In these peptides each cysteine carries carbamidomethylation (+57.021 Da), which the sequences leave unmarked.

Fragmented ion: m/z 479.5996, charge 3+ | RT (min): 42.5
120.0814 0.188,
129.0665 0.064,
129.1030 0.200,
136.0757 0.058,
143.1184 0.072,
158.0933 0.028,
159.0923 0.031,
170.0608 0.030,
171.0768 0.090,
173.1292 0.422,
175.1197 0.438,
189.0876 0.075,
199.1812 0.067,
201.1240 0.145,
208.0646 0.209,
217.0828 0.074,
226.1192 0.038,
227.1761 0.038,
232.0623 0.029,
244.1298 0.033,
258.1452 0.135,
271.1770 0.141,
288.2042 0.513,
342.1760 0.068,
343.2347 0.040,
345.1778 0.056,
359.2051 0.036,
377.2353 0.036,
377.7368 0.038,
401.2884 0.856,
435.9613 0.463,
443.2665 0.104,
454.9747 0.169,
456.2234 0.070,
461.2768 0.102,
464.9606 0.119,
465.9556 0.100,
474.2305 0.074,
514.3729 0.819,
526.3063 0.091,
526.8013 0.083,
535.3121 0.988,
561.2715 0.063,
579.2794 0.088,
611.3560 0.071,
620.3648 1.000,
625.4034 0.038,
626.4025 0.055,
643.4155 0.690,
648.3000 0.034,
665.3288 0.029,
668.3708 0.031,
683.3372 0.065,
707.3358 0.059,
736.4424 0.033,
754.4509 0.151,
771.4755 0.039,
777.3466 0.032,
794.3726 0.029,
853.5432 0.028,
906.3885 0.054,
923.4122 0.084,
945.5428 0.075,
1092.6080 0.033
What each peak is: 120.0814 (imm F); 158.0933 (y_1-NH3); 175.1197 (y_1); 189.0876 (a_2); 199.1812 (internal LI-CO); 217.0828 (b_2); 227.1761 (internal LI); 244.1298 (internal DK); 271.1770 (y_2-NH3); 288.2042 (y_2); 345.1778 (b_3); 377.2353 (y_6-H2O++); 401.2884 (y_3); 514.3729 (y_4); 561.2715 (b_5-H2O); 579.2794 (b_5); 625.4034 (y_5-H2O); 643.4155 (y_5); 648.3000 (b_6-H2O); 668.3708 (y_11++); 754.4509 (y_6-NH3); 771.4755 (y_6); 777.3466 (b_7-NH3); 794.3726 (b_7); 906.3885 (b_8-NH3); 923.4122 (b_8); 945.5428 (y_8); 1092.6080 (y_9)
Plausible peptides:
1) TDKFSSQELILR (confidence 99%)
Precursor error: +6.9 ppm | Share of listed intensity explained: 47% | From protein: Protein-glutamine gamma-glutamyltransferase E (TGM3, Q08188) | Residues: 22-33 | Protein's organism: Homo sapiens | Order not fixed by the main ion series: none

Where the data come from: Taxon: Homo sapiens. Acquired with HCD fragmentation.